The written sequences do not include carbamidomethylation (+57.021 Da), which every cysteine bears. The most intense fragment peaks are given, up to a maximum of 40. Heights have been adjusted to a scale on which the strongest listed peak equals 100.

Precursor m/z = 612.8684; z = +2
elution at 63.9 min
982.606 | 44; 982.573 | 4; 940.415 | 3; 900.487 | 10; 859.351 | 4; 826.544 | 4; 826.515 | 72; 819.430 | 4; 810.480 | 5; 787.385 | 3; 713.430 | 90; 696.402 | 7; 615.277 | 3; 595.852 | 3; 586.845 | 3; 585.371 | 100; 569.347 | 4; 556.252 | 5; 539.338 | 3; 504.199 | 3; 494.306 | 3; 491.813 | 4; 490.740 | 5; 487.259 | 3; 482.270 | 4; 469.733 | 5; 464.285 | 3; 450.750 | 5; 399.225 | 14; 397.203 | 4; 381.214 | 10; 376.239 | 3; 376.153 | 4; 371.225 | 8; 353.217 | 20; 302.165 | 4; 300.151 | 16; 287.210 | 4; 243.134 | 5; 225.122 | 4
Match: ELGVIQPITVR (high, 99%)
PTMs: none; Calculated mass: 1223.7238 Da; Matched intensity: 69%; Backbone bonds with an ion: 4 of 10; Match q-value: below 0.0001; Neutral mass: 1223.722 Da; Order taken from the database: E1-L2, G3-V4, P7-R11
Assignments: y5 (585.37), y6 (713.43), y7 (826.52), y9 (982.61), b4 (399.23), b4-H2O (381.21), y6-NH3 (696.40), b2 (243.13), b2-H2O (225.12), y10-H2O 2+ (539.34)

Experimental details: In terms of species, the sample is from Flavobacterium johnsoniae. Experimental condition: medium: CYE medium. The peptides come from proteins digested with trypsin. MS instrument: timsTOF Pro.